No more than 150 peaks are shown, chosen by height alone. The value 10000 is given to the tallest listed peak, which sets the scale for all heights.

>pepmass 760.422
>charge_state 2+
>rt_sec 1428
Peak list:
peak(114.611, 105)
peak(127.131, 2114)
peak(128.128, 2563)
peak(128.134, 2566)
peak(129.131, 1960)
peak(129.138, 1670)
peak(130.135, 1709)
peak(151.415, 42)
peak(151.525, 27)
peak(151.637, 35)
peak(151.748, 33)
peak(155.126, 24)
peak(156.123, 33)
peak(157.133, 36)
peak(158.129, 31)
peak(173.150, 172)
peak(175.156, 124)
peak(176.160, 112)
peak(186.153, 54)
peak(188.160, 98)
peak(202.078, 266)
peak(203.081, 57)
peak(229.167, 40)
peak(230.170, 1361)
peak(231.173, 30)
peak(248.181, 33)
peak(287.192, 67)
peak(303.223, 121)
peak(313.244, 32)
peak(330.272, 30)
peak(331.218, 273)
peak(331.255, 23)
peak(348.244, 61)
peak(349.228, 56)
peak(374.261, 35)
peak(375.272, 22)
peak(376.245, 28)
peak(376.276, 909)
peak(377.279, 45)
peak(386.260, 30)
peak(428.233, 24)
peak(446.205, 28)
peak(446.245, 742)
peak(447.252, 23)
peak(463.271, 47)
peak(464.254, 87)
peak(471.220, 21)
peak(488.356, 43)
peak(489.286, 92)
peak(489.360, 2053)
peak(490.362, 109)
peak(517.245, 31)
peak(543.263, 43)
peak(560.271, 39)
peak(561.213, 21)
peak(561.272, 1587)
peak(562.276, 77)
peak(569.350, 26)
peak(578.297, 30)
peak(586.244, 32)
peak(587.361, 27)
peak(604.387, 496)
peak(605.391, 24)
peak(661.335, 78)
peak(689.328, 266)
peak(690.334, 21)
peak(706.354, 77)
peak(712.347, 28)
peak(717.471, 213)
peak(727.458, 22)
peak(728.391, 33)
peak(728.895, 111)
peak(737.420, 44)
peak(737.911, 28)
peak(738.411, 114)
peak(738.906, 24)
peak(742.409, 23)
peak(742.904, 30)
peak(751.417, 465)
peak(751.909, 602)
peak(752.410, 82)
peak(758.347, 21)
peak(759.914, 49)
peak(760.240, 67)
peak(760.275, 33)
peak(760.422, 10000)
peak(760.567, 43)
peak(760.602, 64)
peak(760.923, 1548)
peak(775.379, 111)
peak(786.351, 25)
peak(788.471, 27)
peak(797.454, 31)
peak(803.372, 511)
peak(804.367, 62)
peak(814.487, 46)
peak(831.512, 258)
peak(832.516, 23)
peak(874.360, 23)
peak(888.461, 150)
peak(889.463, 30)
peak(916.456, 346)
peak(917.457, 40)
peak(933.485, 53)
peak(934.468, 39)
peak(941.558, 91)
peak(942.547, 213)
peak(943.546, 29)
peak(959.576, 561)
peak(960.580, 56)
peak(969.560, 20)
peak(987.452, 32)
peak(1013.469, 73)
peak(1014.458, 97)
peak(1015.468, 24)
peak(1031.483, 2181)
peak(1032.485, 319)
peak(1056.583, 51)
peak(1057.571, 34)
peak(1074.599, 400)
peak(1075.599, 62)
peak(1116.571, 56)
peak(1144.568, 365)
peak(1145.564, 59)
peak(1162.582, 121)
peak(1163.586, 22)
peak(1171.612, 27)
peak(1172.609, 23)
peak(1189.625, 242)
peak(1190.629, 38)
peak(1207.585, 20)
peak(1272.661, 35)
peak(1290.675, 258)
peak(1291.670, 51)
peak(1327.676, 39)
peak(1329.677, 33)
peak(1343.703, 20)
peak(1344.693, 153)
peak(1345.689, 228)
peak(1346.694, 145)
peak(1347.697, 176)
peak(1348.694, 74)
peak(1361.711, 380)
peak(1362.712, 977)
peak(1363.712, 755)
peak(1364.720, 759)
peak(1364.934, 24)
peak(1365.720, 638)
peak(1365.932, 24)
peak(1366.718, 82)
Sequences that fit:
  (tmt)-TDDQNLDIK(tmt): 0.99
Mods: a TMT 6/10/11-plex tag on the N-terminus and a TMT 6/10/11-plex tag on K9; Order taken from the database: none
Peak assignments:
376.276 → y1
489.360 → y2
604.387 → y3
717.471 → y4
831.512 → y5
959.576 → y6
1074.599 → y7
1189.625 → y8
331.218 → b1
446.245 → b2
561.272 → b3
689.328 → b4
803.372 → b5
916.456 → b6
1031.483 → b7
1144.568 → b8
587.361 → y3-NH3
814.487 → y5-NH3
941.558 → y6-H2O
942.547 → y6-NH3
1056.583 → y7-H2O
1057.571 → y7-NH3
1171.612 → y8-H2O
428.233 → b2-H2O
543.263 → b3-H2O
786.351 → b5-NH3
1013.469 → b7-H2O
1014.458 → b7-NH3
303.223 → a1
661.335 → a4
775.379 → a5
888.461 → a6
1116.571 → a8
751.417 → precursor-H2O++
751.909 → precursor-NH3++
760.422 → precursor++
471.220 → int. DQNL
230.170 → tag ion
127.131 → reporter ion
128.128 → reporter ion
128.134 → reporter ion
129.131 → reporter ion
129.138 → reporter ion
130.135 → reporter ion
231.173 → tag ion isotope
377.279 → y1 isotope
447.252 → b2 isotope
490.362 → y2 isotope
562.276 → b3 isotope
605.391 → y3 isotope
690.334 → b4 isotope
752.410 → precursor-NH3++ isotope
760.923 → precursor++ isotope
832.516 → y5 isotope
889.463 → a6 isotope
917.457 → b6 isotope
943.546 → y6-NH3 isotope
960.580 → y6 isotope
1015.468 → b7-NH3 isotope
1032.485 → b7 isotope
1075.599 → y7 isotope
1145.564 → b8 isotope
1172.609 → y8-H2O isotope
1190.629 → y8 isotope

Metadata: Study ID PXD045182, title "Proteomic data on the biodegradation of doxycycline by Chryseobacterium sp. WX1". Species: Chryseobacterium sp. P567. Recorded for this sample: strain: WX1; material: cells; time: 24 h; medium: doxycycline degradation medium. Enzyme used for proteolysis: trypsin. Setup: Orbitrap Exploris 480, HCD.